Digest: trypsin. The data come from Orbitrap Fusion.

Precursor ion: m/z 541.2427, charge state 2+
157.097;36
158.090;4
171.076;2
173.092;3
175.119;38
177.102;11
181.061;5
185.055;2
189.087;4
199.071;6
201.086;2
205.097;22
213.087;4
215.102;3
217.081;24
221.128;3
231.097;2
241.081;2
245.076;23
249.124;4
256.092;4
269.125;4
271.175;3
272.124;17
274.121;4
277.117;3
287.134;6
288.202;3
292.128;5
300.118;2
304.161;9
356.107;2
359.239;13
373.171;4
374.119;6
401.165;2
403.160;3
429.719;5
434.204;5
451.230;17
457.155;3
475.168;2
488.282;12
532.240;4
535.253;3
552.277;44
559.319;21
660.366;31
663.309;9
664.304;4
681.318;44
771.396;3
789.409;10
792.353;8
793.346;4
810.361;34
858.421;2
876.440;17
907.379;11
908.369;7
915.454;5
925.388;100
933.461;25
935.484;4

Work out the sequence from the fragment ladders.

The precursor at m/z 541.2427 with charge 2+ has a neutral mass of 1080.471 Da.

The y ions, taken from the C-terminus, build up from water plus a proton (19.018):
y1 175.119: +156.101 = R
y2 304.161: +129.042 = E
y3 451.230: +147.069 = F
y4 552.277: +101.047 = T
y5 681.318: +129.041 = E
y6 810.361: +129.043 = E
y7 925.388: +115.027 = D
Remaining mass between the last y ion and MH+: 156.09 = a gap, perhaps R, or G + V

The b series goes from the N-terminus, and its starting value is a proton (1.007):
b? 157.097: +156.090 = a gap, perhaps R, or G + V
b? 272.124: +115.027 = D
b? 401.165: +129.041 = E

Result: (156.090 Da)DEETFER, incomplete where a mass is shown.

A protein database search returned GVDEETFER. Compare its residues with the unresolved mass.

GV accounts for the 156.090 gap (calc. 156.090).
Total: 1080.472 Da calculated, 1080.471 Da from the precursor.

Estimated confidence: high, 99%
Fragment matches: {"157.10": "b2", "158.09": "y1-NH3", "175.12": "y1", "213.09": "int(ET-H2O)", "215.10": "int(VD)", "217.08": "int(DE-CO)", "221.13": "int(TF-CO)", "231.10": "int(ET)", "245.08": "int(DE)", "249.12": "int(TF)", "272.12": "b3", "277.12": "int(FE)", "287.13": "y2-NH3", "304.16": "y2", "356.11": "int(DEE-H2O)", "373.17": "a4", "374.12": "int(DEE)", "401.17": "b4", "434.20": "y3-NH3", "451.23": "y3", "475.17": "int(DEET)", "532.24": "precursor-H2O^2", "535.25": "y4-NH3", "552.28": "y4", "663.31": "y5-H2O", "681.32": "y5", "792.35": "y6-H2O", "810.36": "y6", "908.37": "y7-NH3", "925.39": "y7"}
Likely co-fragmented peptide: FGSETAEAIR (2+, m/z 540.77): b2 205.10, y2 288.20, b3 292.13, y3 359.24, y4 488.28, y5 559.32, y6 660.37, y7 789.41, y8 876.44, y9 933.46